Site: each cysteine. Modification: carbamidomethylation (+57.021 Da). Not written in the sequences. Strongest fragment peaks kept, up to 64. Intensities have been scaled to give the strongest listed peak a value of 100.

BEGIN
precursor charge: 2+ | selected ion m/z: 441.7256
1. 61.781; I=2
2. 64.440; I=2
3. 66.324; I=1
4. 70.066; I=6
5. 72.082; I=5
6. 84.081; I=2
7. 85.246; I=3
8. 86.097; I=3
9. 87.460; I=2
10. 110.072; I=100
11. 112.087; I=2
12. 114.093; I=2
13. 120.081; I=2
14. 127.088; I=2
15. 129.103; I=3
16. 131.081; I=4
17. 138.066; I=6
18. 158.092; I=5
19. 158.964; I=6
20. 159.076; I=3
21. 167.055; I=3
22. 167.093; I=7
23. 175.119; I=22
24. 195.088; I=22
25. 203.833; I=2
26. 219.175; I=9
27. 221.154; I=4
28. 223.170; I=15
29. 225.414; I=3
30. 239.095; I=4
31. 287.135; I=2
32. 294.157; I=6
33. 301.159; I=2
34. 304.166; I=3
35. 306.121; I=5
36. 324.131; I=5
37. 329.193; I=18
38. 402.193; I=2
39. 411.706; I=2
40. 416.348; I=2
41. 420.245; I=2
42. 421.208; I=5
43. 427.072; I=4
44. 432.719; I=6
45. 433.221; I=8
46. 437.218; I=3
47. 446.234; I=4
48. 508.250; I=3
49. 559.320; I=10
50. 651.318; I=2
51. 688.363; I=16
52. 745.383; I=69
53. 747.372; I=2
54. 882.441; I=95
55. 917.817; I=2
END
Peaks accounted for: 175.119 = y1, 446.234 = y4, 559.320 = y5, 688.363 = y6, 745.383 = y7, 195.088 = b2, 324.131 = b3, 437.218 = b4, 508.250 = b5, 158.092 = y1-NH3, 287.135 = y2-NH3, 306.121 = b3-H2O, 167.093 = a2, 432.719 = precursor-H2O 2+, 882.441 = precursor, 86.097 = L/I immonium, 110.072 = H immonium, 112.087 = R-NH3 immonium
Matches: {"HGELAAER": "99%"}
Calculated mass: 881.4355 Da | Intensity explained: 72%

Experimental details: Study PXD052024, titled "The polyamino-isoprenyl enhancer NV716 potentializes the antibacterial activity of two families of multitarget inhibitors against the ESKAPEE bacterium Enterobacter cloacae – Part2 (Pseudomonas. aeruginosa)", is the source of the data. Sampled organism(s): Pseudomonas aeruginosa BWHPSA046. Enzyme used for proteolysis: trypsin. Data were collected on Q Exactive Plus. Fragment m/z values are singly charged equivalents where a charge could be assigned, and as recorded otherwise.